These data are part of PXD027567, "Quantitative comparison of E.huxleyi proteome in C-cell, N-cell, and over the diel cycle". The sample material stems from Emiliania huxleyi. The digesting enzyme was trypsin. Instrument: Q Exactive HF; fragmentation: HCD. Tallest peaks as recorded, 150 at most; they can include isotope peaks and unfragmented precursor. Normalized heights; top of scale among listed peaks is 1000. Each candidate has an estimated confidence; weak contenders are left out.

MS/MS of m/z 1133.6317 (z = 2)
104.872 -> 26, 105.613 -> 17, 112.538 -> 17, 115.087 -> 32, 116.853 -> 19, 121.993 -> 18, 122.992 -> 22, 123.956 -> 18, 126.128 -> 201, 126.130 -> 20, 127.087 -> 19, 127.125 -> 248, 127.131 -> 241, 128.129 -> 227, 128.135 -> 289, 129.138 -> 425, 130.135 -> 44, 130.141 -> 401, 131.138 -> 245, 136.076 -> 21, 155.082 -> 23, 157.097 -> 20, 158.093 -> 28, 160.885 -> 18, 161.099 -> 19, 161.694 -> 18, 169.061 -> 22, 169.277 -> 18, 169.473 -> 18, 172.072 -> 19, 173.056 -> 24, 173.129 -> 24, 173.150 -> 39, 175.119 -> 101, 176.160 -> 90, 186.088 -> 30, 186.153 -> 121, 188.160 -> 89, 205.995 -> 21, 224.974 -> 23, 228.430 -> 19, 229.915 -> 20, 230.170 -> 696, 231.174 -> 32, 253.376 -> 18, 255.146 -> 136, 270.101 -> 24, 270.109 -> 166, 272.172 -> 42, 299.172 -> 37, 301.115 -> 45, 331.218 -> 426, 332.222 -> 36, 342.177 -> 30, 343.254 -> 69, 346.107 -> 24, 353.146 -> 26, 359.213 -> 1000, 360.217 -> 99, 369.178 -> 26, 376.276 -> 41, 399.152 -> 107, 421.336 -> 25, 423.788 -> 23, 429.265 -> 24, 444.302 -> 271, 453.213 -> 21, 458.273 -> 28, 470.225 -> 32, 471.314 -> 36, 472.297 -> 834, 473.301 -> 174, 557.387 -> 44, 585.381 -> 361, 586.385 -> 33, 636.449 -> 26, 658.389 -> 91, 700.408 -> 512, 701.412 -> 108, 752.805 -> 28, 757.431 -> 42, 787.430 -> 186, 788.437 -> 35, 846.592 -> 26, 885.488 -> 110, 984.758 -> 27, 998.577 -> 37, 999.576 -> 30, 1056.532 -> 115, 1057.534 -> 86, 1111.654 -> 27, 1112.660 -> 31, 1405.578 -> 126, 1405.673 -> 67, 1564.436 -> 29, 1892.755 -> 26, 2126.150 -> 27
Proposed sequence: [TMT6plex]-ELIN[Deamidated]GQLLVPGDEVTVSPR (confidence 99%)
Calculated mass: 2265.2419 Da; Bond coverage: 14 of 18; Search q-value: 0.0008; From protein: Photosystem I reaction center subunit III (psaF, Q4G3B9); Measured neutral mass: 2265.249 Da; Order not fixed by the main ion series: P10-D12, V14-T15, V16-S17
Annotation:
ion	m/z
reporter ion	126.128
reporter ion	126.130
PG-CO internal	127.087
reporter ion	127.125
reporter ion	127.131
reporter ion	128.129
reporter ion	128.135
reporter ion	129.138
reporter ion	130.135
reporter ion	130.141
reporter ion	131.138
PG internal	155.082
y1-NH3	158.093
N[Deamidated]G internal	173.056
y1	175.119
GQ internal	186.088
tag ion	230.170
tag ion isotope	231.174
y2-NH3	255.146
PGD internal	270.109
y2	272.172
GQL internal	299.172
N[Deamidated]GQ internal	301.115
a1	331.218
a1 isotope	332.222
y3-NH3	342.177
b1	359.213
b1 isotope	360.217
VPGD internal	369.178
PGDE internal	399.152
a2	444.302
y4	458.273
b2	472.297
b2 isotope	473.301
a3	557.387
b3	585.381
b3 isotope	586.385
y6	658.389
b4	700.408
b4 isotope	701.412
b5	757.431
y7	787.430
y7 isotope	788.437
b6	885.488
b7	998.577
b7 isotope	999.576
y10	1056.532
y10 isotope	1057.534
b8	1111.654
b8 isotope	1112.660